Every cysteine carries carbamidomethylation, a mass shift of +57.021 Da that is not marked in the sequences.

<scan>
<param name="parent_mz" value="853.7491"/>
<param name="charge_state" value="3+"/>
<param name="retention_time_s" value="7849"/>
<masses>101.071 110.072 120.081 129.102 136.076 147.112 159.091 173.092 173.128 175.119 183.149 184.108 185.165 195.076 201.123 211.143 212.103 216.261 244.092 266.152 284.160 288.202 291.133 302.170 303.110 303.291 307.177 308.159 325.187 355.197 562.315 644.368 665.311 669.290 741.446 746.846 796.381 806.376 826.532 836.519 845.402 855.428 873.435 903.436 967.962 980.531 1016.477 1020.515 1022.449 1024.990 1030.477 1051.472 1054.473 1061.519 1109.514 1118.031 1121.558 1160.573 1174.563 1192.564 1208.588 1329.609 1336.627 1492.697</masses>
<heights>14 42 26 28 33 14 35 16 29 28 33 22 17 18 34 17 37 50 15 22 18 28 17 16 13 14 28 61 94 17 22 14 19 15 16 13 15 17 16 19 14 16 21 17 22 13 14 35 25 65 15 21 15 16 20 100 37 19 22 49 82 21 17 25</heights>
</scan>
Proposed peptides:
1. NPIWNETLVYHGITDEDMQRK | 0.99
Mods: none
Elemental formula: C112H171N31O36S
Precursor error: +1.2 ppm
Backbone bonds with an ion: 13 of 20
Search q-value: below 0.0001
Organism: Homo sapiens
Precursor neutral mass: 2558.225 Da
Fragment ions:
- imm. Q, 101.07
- imm. H, 110.07
- y1-H2O, 129.10
- imm. Y, 136.08
- y1, 147.11
- imm. W, 159.09
- int. PI-CO, 183.15
- a2, 184.11
- b2-NH3, 195.08
- int. PI, 211.14
- b2, 212.10
- int. NE, 244.09
- b3-H2O, 307.18
- b3-NH3, 308.16
- b3, 325.19
- y4, 562.32
- y11++, 665.31
- y12++, 746.85
- y13++, 796.38
- y6, 806.38
- y15++, 903.44
- y16++, 967.96
- y17-NH3++, 1016.48
- y8, 1022.45
- y17++, 1024.99
- y18-NH3++, 1109.51
- y18++, 1118.03
- y19++, 1174.56
- y10, 1192.56
- y11, 1329.61
- y12, 1492.70

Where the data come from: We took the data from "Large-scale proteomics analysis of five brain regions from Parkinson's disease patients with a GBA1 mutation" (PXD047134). Source organism: Homo sapiens. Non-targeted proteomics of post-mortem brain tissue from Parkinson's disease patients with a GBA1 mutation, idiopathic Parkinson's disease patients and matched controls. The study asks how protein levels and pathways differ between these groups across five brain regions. Sample details: material: brain tissue; clinical group: idiopathic Parkinson's disease. Peptides were produced with trypsin as the protease. Instrument and fragmentation method: Q Exactive HF, HCD.